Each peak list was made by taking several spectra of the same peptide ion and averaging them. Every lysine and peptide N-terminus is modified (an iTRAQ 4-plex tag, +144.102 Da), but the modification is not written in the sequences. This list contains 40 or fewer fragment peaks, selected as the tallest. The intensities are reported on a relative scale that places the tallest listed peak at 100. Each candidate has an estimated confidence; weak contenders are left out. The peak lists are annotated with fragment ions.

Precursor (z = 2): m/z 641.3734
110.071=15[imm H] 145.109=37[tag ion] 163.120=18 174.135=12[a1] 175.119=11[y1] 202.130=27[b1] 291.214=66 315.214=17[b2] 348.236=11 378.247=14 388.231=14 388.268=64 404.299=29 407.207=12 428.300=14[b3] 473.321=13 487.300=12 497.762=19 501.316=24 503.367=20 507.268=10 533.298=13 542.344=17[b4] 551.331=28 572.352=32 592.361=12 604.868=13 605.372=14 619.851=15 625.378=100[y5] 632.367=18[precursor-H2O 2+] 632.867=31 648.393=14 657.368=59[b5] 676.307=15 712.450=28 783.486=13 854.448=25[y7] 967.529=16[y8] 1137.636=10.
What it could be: {"GILNDHLVTR": "99%"}
Modified residues: only the fixed ones; Formula: C53[13C]3H96N17[15N]O16; Monoisotopic mass: 1280.7323 Da; Share of listed intensity explained: 39%; Bond coverage: 6 of 9; Order taken from the database: H6-T9

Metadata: The sample is from Plasmodium falciparum. Precursor fragmentation: HCD.